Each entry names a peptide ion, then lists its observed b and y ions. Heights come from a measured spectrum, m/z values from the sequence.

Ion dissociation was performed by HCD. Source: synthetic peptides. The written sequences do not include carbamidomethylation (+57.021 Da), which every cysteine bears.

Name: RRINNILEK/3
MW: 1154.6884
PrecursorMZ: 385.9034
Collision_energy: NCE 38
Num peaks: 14
147.113 11 y1
157.108 2 b2(2+)
270.672 7 b4(2+)
276.155 3 y2
313.210 1 b2
327.693 100 b5(2+)
384.235 23 b6(2+)
389.239 2 y3
426.294 1 b3
440.777 8 b7(2+)
505.299 3 b8(2+)
540.336 2 b4
654.379 10 b5
767.464 4 b6

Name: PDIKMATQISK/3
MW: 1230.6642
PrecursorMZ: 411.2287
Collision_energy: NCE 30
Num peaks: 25
147.113 49 y1
213.087 100 b2
227.637 2 b4(2+)
234.145 86 y2
288.671 6 y5(2+)
293.157 8 b5(2+)
326.171 31 b3
328.675 9 b6(2+)
347.229 56 y3
379.199 7 b7(2+)
443.229 17 b8(2+)
453.758 61 y8(2+)
454.266 36 b4
475.287 24 y4
510.300 18 y9(2+)
543.287 3 b10(2+)
567.813 48 y10(2+)
576.335 57 y5
585.307 8 b5
647.372 86 y6
656.344 12 b6
757.391 6 b7
778.413 90 y7
885.450 22 b8
906.508 28 y8

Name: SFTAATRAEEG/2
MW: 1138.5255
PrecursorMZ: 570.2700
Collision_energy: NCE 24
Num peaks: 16
205.082 12 y2
235.108 57 b2
336.155 24 b3
407.193 7 b4
453.220 31 y9(2+)
468.233 5 b9(2+)
478.230 8 b5
532.754 14 b10(2+)
561.263 100 y5
662.310 30 y6
733.348 51 y7
735.378 7 b7
804.385 46 y8
806.416 4 b8
905.432 75 y9
935.458 22 b9

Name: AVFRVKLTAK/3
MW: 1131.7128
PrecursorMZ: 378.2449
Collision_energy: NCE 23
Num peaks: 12
147.113 3 y1
171.113 8 b2
218.150 2 y2
319.198 3 y3
407.769 1 b7(2+)
408.277 2 y7(2+)
432.282 6 y4
474.282 1 b4
481.811 100 y8(2+)
493.811 2 b9(2+)
531.345 26 y9(2+)
701.446 2 b6

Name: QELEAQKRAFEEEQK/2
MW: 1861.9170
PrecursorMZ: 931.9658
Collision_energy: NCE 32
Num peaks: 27
147.113 31 y1
258.108 100 b2
275.171 69 y2
371.193 38 b3
404.214 31 y3
533.257 46 y4
571.272 8 b5
662.299 15 y5
682.352 23 y11(2+)
730.362 15 b12(2+)
746.873 8 y12(2+)
794.884 92 b13(2+)
803.415 100 y13(2+)
809.368 15 y6
858.913 85 b14(2+)
867.936 62 y14(2+)
880.405 15 y7
1036.506 46 y8
1164.601 31 y9
1201.632 15 b10
1292.659 31 y10
1330.675 38 b11
1363.696 54 y11
1459.718 31 b12
1492.739 38 y12
1588.760 46 b13
1605.823 23 y13

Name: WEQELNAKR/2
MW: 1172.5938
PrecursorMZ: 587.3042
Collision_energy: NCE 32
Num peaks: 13
175.119 36 y1
303.214 8 y2
316.129 35 b2
374.251 7 y3
429.743 14 y7(2+)
444.188 6 b3
488.294 21 y4
494.265 13 y8(2+)
573.230 4 b4
601.378 39 y5
730.421 42 y6
858.479 100 y7
987.522 45 y8

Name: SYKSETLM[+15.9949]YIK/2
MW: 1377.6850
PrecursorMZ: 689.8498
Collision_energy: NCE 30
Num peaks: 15
147.113 29 y1
251.103 13 b2
260.197 17 y2
423.260 15 y3
466.230 14 b4
564.802 79 y9(2+)
570.296 8 y4
646.334 6 y10(2+)
784.427 18 y6
913.470 26 y7
956.439 5 b8
1000.502 100 y8
1119.503 13 b9
1128.597 30 y9
1232.587 6 b10

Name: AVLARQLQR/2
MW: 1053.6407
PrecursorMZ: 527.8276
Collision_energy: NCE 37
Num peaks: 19
171.113 80 b2
175.119 100 y1
284.197 26 b3
303.178 12 y2
320.200 2 b6(2+)
350.714 4 y5(2+)
355.234 4 b4
386.233 9 y6(2+)
416.262 14 y3
442.775 11 y7(2+)
492.309 5 y8(2+)
511.335 17 b5
544.320 35 y4
639.394 14 b6
700.421 2 y5
752.478 19 b7
771.458 4 y6
880.536 36 b8
884.542 3 y7

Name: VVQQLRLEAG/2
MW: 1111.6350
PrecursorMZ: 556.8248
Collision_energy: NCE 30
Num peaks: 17
147.076 22 y2
199.144 44 b2
327.203 12 b3
362.727 5 b6(2+)
455.261 5 b4
457.756 12 y8(2+)
483.790 8 b8(2+)
519.309 5 b9(2+)
545.304 25 y5
568.345 4 b5
658.388 28 y6
724.446 13 b6
786.447 76 y7
837.531 5 b7
914.505 100 y8
966.573 14 b8
1013.574 14 y9